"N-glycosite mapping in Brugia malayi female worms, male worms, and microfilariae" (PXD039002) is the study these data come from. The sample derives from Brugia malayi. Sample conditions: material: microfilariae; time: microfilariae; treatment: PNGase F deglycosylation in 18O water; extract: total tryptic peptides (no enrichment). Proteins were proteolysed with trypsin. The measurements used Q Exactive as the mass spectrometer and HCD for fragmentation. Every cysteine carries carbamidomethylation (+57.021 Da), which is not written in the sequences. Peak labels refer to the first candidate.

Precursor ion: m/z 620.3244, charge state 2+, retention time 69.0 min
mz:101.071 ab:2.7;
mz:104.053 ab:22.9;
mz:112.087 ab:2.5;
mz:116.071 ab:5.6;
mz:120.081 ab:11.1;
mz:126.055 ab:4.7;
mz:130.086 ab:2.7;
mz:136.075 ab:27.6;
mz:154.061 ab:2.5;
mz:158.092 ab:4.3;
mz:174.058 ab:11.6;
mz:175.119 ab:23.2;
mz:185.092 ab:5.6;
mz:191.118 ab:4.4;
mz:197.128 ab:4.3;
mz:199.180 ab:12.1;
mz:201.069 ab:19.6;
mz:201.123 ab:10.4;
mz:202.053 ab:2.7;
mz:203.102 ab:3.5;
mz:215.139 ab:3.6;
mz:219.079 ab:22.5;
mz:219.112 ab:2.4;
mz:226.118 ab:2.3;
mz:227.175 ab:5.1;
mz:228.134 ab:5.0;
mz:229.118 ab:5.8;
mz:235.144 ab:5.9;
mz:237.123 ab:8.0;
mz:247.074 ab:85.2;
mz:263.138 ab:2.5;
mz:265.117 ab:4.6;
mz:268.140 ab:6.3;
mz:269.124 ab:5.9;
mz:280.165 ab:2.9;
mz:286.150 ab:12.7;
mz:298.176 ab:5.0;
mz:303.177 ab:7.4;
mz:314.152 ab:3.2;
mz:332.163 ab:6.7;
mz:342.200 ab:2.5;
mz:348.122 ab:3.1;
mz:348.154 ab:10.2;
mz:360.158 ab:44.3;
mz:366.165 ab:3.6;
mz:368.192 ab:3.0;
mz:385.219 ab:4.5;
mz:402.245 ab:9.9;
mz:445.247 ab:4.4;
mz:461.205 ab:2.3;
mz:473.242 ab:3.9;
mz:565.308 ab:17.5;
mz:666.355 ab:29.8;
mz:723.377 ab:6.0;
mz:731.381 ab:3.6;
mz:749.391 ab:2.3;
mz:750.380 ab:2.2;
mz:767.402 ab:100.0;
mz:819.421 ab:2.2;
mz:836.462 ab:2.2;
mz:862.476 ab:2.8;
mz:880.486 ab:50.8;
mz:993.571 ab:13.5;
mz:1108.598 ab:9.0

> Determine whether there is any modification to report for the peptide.
Modifications to report: none.

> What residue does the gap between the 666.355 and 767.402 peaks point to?
gap=101.047; residue=threonine (T); residue mass=101.048

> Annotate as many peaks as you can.
y1 (175.12), y2 (303.18), y3 (402.25), y4 (565.31), y5 (666.36), y6 (767.40), y7 (880.49), y8 (993.57), y9 (1108.60), b2 (247.07), b3 (360.16), b4 (473.24), y1-NH3 (158.09), y2-NH3 (286.15), y3-NH3 (385.22), y6-H2O (749.39), y6-NH3 (750.38), y7-H2O (862.48), a2 (219.08), a3 (332.16), a4 (445.25), int TT-H2O (185.09), int IT-H2O (197.13), int II-CO (199.18), int DI-CO (201.12), int TT (203.10), int IT (215.14), int II (227.18), int VQ (228.13), int DI (229.12), int YV-CO (235.14), int TY-CO (237.12), int YV (263.14), int TY (265.12), int DII (342.20), int TTY-H2O (348.15), int TTY (366.17), Imm-Q (101.07), Imm-M (104.05), Imm-R-NH3 (112.09), Imm-Y (136.08)

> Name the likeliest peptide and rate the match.
MDIITTYVQR
Assignment confidence: 99%